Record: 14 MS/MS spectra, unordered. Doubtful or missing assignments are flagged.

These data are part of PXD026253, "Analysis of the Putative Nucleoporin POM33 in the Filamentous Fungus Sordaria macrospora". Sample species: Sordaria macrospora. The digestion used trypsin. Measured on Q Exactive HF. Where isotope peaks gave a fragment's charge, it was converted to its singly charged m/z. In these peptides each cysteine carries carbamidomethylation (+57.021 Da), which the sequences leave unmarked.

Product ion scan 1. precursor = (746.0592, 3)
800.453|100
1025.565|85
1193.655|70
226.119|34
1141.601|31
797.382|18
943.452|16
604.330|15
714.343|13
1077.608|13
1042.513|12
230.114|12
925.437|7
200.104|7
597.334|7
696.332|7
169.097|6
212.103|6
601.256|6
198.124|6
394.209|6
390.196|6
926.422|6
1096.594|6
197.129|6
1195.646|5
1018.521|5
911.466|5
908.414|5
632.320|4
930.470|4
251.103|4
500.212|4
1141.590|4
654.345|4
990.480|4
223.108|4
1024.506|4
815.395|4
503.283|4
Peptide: AQGQDTITQVPAPQPVTLNEK picked at isotope +1 (0.99)
Ion assignments:
800.453|100 "y7"
1025.565|85 "y9"
1193.655|70 "y11"
226.119|34 "PQ internal"
1141.601|31 "none"
797.382|18 "b8-H2O"
943.452|16 "b9"
604.330|15 "y5"
714.343|13 "b7"
1077.608|13 "none"
1042.513|12 "b10"
230.114|12 "TQ internal"
925.437|7 "b9-H2O"
200.104|7 "b2"
597.334|7 "y11²⁺"
696.332|7 "b7-H2O"
169.097|6 "PA internal"
212.103|6 "TQ-H2O internal"
601.256|6 "b6"
198.124|6 "PQ-CO internal"
394.209|6 "PAPQ internal"
390.196|6 "y3"
926.422|6 "b9-NH3"
1096.594|6 "y10"
197.129|6 "VP internal"
1195.646|5 "none"
1018.521|5 "y19²⁺"
911.466|5 "none"
908.414|5 "none"
632.320|4 "none"
930.470|4 "none"
251.103|4 "none"
500.212|4 "b5"
1141.590|4 "none"
654.345|4 "PVTLNE internal"
990.480|4 "none"
223.108|4 "none"
1024.506|4 "b10-H2O"
815.395|4 "b8"
503.283|4 "y4"

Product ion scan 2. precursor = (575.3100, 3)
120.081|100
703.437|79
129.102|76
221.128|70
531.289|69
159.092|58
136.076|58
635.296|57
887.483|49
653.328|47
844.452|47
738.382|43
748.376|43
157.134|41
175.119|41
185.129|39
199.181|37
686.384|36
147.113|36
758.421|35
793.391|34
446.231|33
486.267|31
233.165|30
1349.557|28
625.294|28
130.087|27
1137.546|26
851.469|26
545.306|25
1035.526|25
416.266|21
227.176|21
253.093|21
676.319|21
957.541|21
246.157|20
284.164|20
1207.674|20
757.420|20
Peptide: ESLWHILSASIHTTK picked at isotope +1 (0.99)
Ion assignments:
120.081|100 "none"
703.437|79 "none"
129.102|76 "y1-H2O"
221.128|70 "none"
531.289|69 "none"
159.092|58 "immonium W"
136.076|58 "none"
635.296|57 "b5-H2O"
887.483|49 "none"
653.328|47 "none"
844.452|47 "y8"
738.382|43 "b13²⁺"
748.376|43 "b6-H2O"
157.134|41 "none"
175.119|41 "none"
185.129|39 "none"
199.181|37 "none"
686.384|36 "y6"
147.113|36 "y1"
758.421|35 "y7 M+1"
793.391|34 "none"
446.231|33 "none"
486.267|31 "y4"
233.165|30 "none"
1349.557|28 "none"
625.294|28 "none"
130.087|27 "y1-NH3"
1137.546|26 "none"
851.469|26 "none"
545.306|25 "none"
1035.526|25 "none"
416.266|21 "none"
227.176|21 "none"
253.093|21 "none"
676.319|21 "none"
957.541|21 "y9"
246.157|20 "none"
284.164|20 "none"
1207.674|20 "y11"
757.420|20 "y7"

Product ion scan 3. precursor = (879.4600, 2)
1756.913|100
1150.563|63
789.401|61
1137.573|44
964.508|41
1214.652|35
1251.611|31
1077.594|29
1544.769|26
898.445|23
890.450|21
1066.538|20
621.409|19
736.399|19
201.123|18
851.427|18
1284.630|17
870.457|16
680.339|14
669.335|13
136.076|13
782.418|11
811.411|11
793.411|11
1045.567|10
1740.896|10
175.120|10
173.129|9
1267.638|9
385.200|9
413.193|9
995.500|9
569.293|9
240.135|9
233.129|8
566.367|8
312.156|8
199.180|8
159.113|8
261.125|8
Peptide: IVDNTHLLDATEIFR picked at isotope +1 (0.99)
Ion assignments:
1756.913|100 "parent"
1150.563|63 "none"
789.401|61 "none"
1137.573|44 "none"
964.508|41 "y8"
1214.652|35 "y10"
1251.611|31 "none"
1077.594|29 "y9"
1544.769|26 "y13"
898.445|23 "none"
890.450|21 "none"
1066.538|20 "none"
621.409|19 "none"
736.399|19 "y6"
201.123|18 "none"
851.427|18 "y7"
1284.630|17 "none"
870.457|16 "parent-NH3²⁺"
680.339|14 "b6"
669.335|13 "none"
136.076|13 "none"
782.418|11 "none"
811.411|11 "none"
793.411|11 "none"
1045.567|10 "none"
1740.896|10 "none"
175.120|10 "y1"
173.129|9 "none"
1267.638|9 "none"
385.200|9 "none"
413.193|9 "none"
995.500|9 "none"
569.293|9 "none"
240.135|9 "none"
233.129|8 "none"
566.367|8 "none"
312.156|8 "none"
199.180|8 "none"
159.113|8 "none"
261.125|8 "none"

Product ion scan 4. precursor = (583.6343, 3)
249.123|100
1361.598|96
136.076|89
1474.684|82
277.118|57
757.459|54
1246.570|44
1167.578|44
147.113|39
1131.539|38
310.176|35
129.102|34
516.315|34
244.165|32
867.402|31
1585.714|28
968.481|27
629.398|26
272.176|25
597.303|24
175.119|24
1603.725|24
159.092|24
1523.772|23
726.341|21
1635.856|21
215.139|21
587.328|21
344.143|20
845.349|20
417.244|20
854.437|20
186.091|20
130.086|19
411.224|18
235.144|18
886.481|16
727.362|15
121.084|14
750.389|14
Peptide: HSFGGGTGSGFGALVLER (0.90)
Ion assignments:
249.123|100 "none"
1361.598|96 "none"
136.076|89 "none"
1474.684|82 "none"
277.118|57 "none"
757.459|54 "y7"
1246.570|44 "none"
1167.578|44 "none"
147.113|39 "none"
1131.539|38 "none"
310.176|35 "none"
129.102|34 "none"
516.315|34 "y4"
244.165|32 "none"
867.402|31 "none"
1585.714|28 "none"
968.481|27 "none"
629.398|26 "y5"
272.176|25 "none"
597.303|24 "none"
175.119|24 "y1"
1603.725|24 "none"
159.092|24 "none"
1523.772|23 "none"
726.341|21 "none"
1635.856|21 "none"
215.139|21 "none"
587.328|21 "none"
344.143|20 "none"
845.349|20 "b10"
417.244|20 "y3"
854.437|20 "none"
186.091|20 "none"
130.086|19 "none"
411.224|18 "none"
235.144|18 "none"
886.481|16 "none"
727.362|15 "none"
121.084|14 "none"
750.389|14 "none"

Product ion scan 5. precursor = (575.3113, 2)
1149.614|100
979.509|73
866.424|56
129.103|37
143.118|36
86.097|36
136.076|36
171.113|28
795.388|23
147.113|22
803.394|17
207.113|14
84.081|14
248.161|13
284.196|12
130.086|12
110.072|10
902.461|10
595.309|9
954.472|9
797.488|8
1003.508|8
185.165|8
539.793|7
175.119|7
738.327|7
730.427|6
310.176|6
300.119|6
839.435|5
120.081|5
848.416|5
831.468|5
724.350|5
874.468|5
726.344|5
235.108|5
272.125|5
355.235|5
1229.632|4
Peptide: AVIAAEPEVTK, carrying a sodium ion in place of a proton (+21.982 Da) at an undetermined site (0.90)
Ion assignments:
1149.614|100 "parent"
979.509|73 "y9"
866.424|56 "y8"
129.103|37 "y1-H2O"
143.118|36 "a2"
86.097|36 "immonium L/I"
136.076|36 "none"
171.113|28 "b2"
795.388|23 "y7"
147.113|22 "y1"
803.394|17 "b8"
207.113|14 "none"
84.081|14 "immonium K-NH3"
248.161|13 "y2"
284.196|12 "b3"
130.086|12 "y1-NH3"
110.072|10 "none"
902.461|10 "b9"
595.309|9 "none"
954.472|9 "none"
797.488|8 "none"
1003.508|8 "b10"
185.165|8 "none"
539.793|7 "y10²⁺"
175.119|7 "none"
738.327|7 "none"
730.427|6 "none"
310.176|6 "none"
300.119|6 "none"
839.435|5 "none"
120.081|5 "none"
848.416|5 "y8-H2O"
831.468|5 "none"
724.350|5 "y6"
874.468|5 "a9"
726.344|5 "none"
235.108|5 "none"
272.125|5 "none"
355.235|5 "b4"
1229.632|4 "none"

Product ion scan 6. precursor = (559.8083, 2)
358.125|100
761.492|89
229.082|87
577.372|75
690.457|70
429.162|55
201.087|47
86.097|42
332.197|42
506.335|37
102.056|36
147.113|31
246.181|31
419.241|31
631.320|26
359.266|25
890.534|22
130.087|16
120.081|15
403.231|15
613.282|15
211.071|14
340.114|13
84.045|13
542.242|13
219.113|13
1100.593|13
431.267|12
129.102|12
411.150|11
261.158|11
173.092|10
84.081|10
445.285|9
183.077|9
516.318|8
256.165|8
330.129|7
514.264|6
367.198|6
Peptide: [Formyl]-EAEAIAFLVK (0.85); alternatively none of these (0.15)
Ion assignments:
358.125|100 "b3"
761.492|89 "y7"
229.082|87 "b2"
577.372|75 "y5"
690.457|70 "y6"
429.162|55 "b4"
201.087|47 "a2"
86.097|42 "immonium L/I"
332.197|42 "IAF internal"
506.335|37 "y4"
102.056|36 "immonium E"
147.113|31 "y1"
246.181|31 "y2"
419.241|31 "none"
631.320|26 "none"
359.266|25 "y3"
890.534|22 "y8"
130.087|16 "y1-NH3"
120.081|15 "immonium F"
403.231|15 "none"
613.282|15 "b6"
211.071|14 "b2-H2O"
340.114|13 "b3-H2O"
84.045|13 "immonium E-H2O"
542.242|13 "b5"
219.113|13 "AF internal"
1100.593|13 "none"
431.267|12 "AFLV internal"
129.102|12 "y1-H2O"
411.150|11 "b4-H2O"
261.158|11 "FL internal"
173.092|10 "none"
84.081|10 "immonium K-NH3"
445.285|9 "none"
183.077|9 "none"
516.318|8 "none"
256.165|8 "AIA internal"
330.129|7 "a3"
514.264|6 "none"
367.198|6 "none"

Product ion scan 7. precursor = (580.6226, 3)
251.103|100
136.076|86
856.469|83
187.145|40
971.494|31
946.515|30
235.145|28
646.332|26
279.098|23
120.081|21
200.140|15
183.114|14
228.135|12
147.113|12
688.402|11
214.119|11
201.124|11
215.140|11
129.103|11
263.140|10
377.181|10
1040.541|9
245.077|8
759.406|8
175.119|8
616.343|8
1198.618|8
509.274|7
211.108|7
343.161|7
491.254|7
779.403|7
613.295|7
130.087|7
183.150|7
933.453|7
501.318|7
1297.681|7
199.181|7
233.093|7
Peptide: DYYVNLDPIHQSFK picked at isotope +1 (0.99)
Ion assignments:
251.103|100 "a2"
136.076|86 "immonium Y"
856.469|83 "y7"
187.145|40 "none"
971.494|31 "y8"
946.515|30 "none"
235.145|28 "YV-CO internal"
646.332|26 "y5"
279.098|23 "b2"
120.081|21 "immonium F"
200.140|15 "NL-CO internal"
183.114|14 "none"
228.135|12 "NL internal"
147.113|12 "y1"
688.402|11 "none"
214.119|11 "VN internal"
201.124|11 "none"
215.140|11 "none"
129.103|11 "y1-H2O"
263.140|10 "YV internal"
377.181|10 "YVN internal"
1040.541|9 "none"
245.077|8 "none"
759.406|8 "y6"
175.119|8 "none"
616.343|8 "none"
1198.618|8 "y10"
509.274|7 "y4"
211.108|7 "none"
343.161|7 "NLD internal"
491.254|7 "none"
779.403|7 "none"
613.295|7 "none"
130.087|7 "y1-NH3"
183.150|7 "none"
933.453|7 "none"
501.318|7 "none"
1297.681|7 "y11"
199.181|7 "none"
233.093|7 "none"

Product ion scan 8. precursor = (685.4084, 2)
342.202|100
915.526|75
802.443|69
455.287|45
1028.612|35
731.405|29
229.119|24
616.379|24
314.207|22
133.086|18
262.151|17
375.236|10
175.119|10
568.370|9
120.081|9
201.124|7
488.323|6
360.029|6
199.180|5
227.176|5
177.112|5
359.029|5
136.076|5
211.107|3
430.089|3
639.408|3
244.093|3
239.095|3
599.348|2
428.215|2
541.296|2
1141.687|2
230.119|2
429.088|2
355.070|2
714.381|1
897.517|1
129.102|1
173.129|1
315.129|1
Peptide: [Formyl]-TVLLLADQLISR (0.90)
Ion assignments:
342.202|100 "b3"
915.526|75 "y8"
802.443|69 "y7"
455.287|45 "b4"
1028.612|35 "y9"
731.405|29 "y6"
229.119|24 "b2"
616.379|24 "y5"
314.207|22 "a3"
133.086|18 "none"
262.151|17 "y2"
375.236|10 "y3"
175.119|10 "y1"
568.370|9 "b5"
120.081|9 "none"
201.124|7 "a2"
488.323|6 "y4"
360.029|6 "none"
199.180|5 "LL-CO internal"
227.176|5 "LL internal"
177.112|5 "none"
359.029|5 "none"
136.076|5 "none"
211.107|3 "b2-H2O"
430.089|3 "none"
639.408|3 "b6"
244.093|3 "DQ internal"
239.095|3 "none"
599.348|2 "y5-NH3"
428.215|2 "LADQ internal"
541.296|2 "none"
1141.687|2 "y10"
230.119|2 "none"
429.088|2 "none"
355.070|2 "none"
714.381|1 "y6-NH3"
897.517|1 "y8-H2O"
129.102|1 "none"
173.129|1 "none"
315.129|1 "ADQ internal"

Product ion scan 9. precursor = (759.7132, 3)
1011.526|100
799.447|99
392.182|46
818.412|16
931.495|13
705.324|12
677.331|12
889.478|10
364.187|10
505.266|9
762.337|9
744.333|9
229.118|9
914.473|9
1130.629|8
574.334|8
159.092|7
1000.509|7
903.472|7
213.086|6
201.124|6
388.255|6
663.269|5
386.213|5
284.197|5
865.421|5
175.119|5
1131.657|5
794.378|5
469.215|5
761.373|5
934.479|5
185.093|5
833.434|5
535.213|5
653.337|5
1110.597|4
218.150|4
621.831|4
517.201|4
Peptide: [Formyl]-TVYIGGSGFEQVPDPGAWGLAK (0.40); alternatively none of these (0.60)
Ion assignments:
1011.526|100 "y10"
799.447|99 "y8"
392.182|46 "b3"
818.412|16 "none"
931.495|13 "none"
705.324|12 "none"
677.331|12 "none"
889.478|10 "none"
364.187|10 "a3"
505.266|9 "b4"
762.337|9 "none"
744.333|9 "none"
229.118|9 "b2"
914.473|9 "y9"
1130.629|8 "none"
574.334|8 "y5"
159.092|7 "immonium W"
1000.509|7 "none"
903.472|7 "none"
213.086|6 "PD internal"
201.124|6 "a2"
388.255|6 "y4"
663.269|5 "none"
386.213|5 "none"
284.197|5 "none"
865.421|5 "none"
175.119|5 "none"
1131.657|5 "none"
794.378|5 "none"
469.215|5 "none"
761.373|5 "none"
934.479|5 "y19-H2O²⁺"
185.093|5 "PD-CO internal"
833.434|5 "none"
535.213|5 "none"
653.337|5 "none"
1110.597|4 "y11"
218.150|4 "y2"
621.831|4 "none"
517.201|4 "none"

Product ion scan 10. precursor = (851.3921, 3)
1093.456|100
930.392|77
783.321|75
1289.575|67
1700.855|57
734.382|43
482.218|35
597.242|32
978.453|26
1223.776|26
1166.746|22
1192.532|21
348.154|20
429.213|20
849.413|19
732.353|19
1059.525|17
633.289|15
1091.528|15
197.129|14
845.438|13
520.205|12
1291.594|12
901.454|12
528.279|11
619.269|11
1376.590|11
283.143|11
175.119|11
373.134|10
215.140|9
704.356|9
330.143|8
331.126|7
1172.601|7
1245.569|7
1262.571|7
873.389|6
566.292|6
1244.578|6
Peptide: VDGEAFIITNDSPVYFWDFCR picked at isotope +1 (0.99)
Ion assignments:
1093.456|100 "y7"
930.392|77 "y6"
783.321|75 "y5"
1289.575|67 "y9"
1700.855|57 "none"
734.382|43 "none"
482.218|35 "y3"
597.242|32 "y4"
978.453|26 "none"
1223.776|26 "none"
1166.746|22 "none"
1192.532|21 "y8"
348.154|20 "EAF internal"
429.213|20 "none"
849.413|19 "none"
732.353|19 "b7"
1059.525|17 "none"
633.289|15 "none"
1091.528|15 "none"
197.129|14 "PV internal"
845.438|13 "b8"
520.205|12 "none"
1291.594|12 "none"
901.454|12 "none"
528.279|11 "none"
619.269|11 "b6"
1376.590|11 "y10"
283.143|11 "none"
175.119|11 "y1"
373.134|10 "DGEA internal"
215.140|9 "IT internal"
704.356|9 "a7"
330.143|8 "EAF-H2O internal"
331.126|7 "TND internal"
1172.601|7 "none"
1245.569|7 "b12-NH3"
1262.571|7 "b12"
873.389|6 "none"
566.292|6 "none"
1244.578|6 "b12-H2O"

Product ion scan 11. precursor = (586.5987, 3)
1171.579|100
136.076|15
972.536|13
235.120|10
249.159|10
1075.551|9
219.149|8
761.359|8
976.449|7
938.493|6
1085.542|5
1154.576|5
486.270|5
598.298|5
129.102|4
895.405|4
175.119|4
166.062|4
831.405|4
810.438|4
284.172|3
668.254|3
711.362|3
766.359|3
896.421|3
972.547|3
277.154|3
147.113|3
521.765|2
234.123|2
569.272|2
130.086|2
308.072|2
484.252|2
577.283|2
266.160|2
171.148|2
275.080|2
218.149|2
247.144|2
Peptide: FVM[Oxidation]CGGISQYNAEHK picked at isotope +1 (0.99)
Ion assignments:
1171.579|100 "none"
136.076|15 "immonium Y"
972.536|13 "none"
235.120|10 "none"
249.159|10 "none"
1075.551|9 "none"
219.149|8 "a2"
761.359|8 "y6"
976.449|7 "y8"
938.493|6 "none"
1085.542|5 "none"
1154.576|5 "none"
486.270|5 "none"
598.298|5 "y5"
129.102|4 "y1-H2O"
895.405|4 "none"
175.119|4 "none"
166.062|4 "none"
831.405|4 "none"
810.438|4 "none"
284.172|3 "y2"
668.254|3 "b6"
711.362|3 "none"
766.359|3 "none"
896.421|3 "none"
972.547|3 "none"
277.154|3 "none"
147.113|3 "y1"
521.765|2 "none"
234.123|2 "none"
569.272|2 "none"
130.086|2 "y1-NH3"
308.072|2 "none"
484.252|2 "y4"
577.283|2 "none"
266.160|2 "y2-H2O"
171.148|2 "none"
275.080|2 "CGG internal"
218.149|2 "none"
247.144|2 "b2"

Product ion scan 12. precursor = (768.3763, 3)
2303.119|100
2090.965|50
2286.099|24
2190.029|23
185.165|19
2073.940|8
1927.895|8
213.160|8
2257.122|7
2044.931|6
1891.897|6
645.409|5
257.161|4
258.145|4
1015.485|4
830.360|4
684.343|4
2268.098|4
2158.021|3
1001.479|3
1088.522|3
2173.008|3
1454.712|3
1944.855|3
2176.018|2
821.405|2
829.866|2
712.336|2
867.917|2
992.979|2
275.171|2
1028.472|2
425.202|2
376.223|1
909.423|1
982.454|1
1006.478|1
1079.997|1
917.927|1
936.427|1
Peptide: no peptide assigned

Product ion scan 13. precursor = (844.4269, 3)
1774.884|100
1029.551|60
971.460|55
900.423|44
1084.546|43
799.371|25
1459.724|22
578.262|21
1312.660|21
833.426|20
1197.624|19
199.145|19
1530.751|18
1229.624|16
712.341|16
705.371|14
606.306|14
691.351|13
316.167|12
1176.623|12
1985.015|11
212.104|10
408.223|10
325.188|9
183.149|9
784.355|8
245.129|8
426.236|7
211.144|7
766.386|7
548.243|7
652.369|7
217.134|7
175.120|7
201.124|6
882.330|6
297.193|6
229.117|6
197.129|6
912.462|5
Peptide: SFTQ[Deamidated]YAGLDISGLFPVQVSALCR picked at isotope +1 (0.75); alternatively SFTQYAGLDISGLFPVQVSALCR picked at isotope +2 (0.15)
The extra dalton could be deamidation or an isotope peak.
Ion assignments for the first candidate:
1774.884|100 "none"
1029.551|60 "y9"
971.460|55 "none"
900.423|44 "none"
1084.546|43 "none"
799.371|25 "none"
1459.724|22 "none"
578.262|21 "none"
1312.660|21 "none"
833.426|20 "y7"
1197.624|19 "none"
199.145|19 "none"
1530.751|18 "none"
1229.624|16 "none"
712.341|16 "none"
705.371|14 "y6"
606.306|14 "y5"
691.351|13 "none"
316.167|12 "none"
1176.623|12 "y10"
1985.015|11 "none"
212.104|10 "none"
408.223|10 "none"
325.188|9 "none"
183.149|9 "none"
784.355|8 "none"
245.129|8 "none"
426.236|7 "none"
211.144|7 "none"
766.386|7 "none"
548.243|7 "none"
652.369|7 "none"
217.134|7 "none"
175.120|7 "y1"
201.124|6 "none"
882.330|6 "none"
297.193|6 "none"
229.117|6 "none"
197.129|6 "none"
912.462|5 "none"

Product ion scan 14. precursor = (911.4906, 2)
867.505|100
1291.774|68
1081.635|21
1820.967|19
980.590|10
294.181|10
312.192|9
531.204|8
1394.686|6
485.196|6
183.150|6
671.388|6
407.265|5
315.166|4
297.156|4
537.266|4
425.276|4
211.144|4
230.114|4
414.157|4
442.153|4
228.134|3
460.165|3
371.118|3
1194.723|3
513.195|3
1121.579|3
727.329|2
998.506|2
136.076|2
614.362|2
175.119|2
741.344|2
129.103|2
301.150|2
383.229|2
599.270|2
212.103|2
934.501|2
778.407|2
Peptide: [Formyl]-ASDTGAPITIPVGPATLGR (0.70); alternatively AS[Formyl]DTGAPITIPVGPATLGR (0.10); alternatively none of these (0.20)
The doubt is over which residue is modified.
Ion assignments for the first candidate:
867.505|100 "y9"
1291.774|68 "y13"
1081.635|21 "y11"
1820.967|19 "none"
980.590|10 "y10"
294.181|10 "PIT-H2O internal"
312.192|9 "PIT internal"
531.204|8 "b6"
1394.686|6 "none"
485.196|6 "none"
183.150|6 "PI-CO internal"
671.388|6 "y7"
407.265|5 "none"
315.166|4 "none"
297.156|4 "none"
537.266|4 "none"
425.276|4 "PITI internal"
211.144|4 "PI internal"
230.114|4 "TGA internal"
414.157|4 "none"
442.153|4 "b5-H2O"
228.134|3 "none"
460.165|3 "b5"
371.118|3 "none"
1194.723|3 "y12"
513.195|3 "b6-H2O"
1121.579|3 "none"
727.329|2 "none"
998.506|2 "none"
136.076|2 "none"
614.362|2 "y6"
175.119|2 "y1"
741.344|2 "b8"
129.103|2 "none"
301.150|2 "none"
383.229|2 "APIT internal"
599.270|2 "none"
212.103|2 "TGA-H2O internal"
934.501|2 "none"
778.407|2 "none"